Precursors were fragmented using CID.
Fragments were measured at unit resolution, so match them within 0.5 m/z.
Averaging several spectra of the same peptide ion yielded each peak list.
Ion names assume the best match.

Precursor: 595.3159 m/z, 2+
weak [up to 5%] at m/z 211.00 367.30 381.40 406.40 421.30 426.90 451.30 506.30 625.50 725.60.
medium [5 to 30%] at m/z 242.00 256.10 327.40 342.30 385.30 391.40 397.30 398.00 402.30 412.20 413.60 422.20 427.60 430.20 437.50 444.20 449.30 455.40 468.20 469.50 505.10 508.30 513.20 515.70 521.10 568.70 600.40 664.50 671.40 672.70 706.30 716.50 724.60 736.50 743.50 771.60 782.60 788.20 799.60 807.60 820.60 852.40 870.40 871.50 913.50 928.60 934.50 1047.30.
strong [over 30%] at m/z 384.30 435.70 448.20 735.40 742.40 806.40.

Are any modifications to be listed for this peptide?
Yes. To be listed: oxidation on M11.

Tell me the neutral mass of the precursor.
By the relation M = (m/z − 1.00728) × 2, M is 1188.617 Da.

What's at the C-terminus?
Lysine, K.

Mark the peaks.
- 448.20: y4
- 664.50: y6
- 735.40: y7
- 806.40: y8
- 934.50: y9
- 256.10: b3
- 384.30: b4
- 455.40: b5
- 742.40: b8
- 799.60: b9
- 430.20: y4-H2O
- 367.30: b4-NH3
- 508.30: b6-H2O
- 385.30: b4 isotope
- 449.30: y4 isotope
- 736.50: y7 isotope
- 743.50: b8 isotope
- 807.60: y8 isotope

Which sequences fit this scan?
AAIKAASEGPM[Oxidation]K
Confidence in the match: high, 99%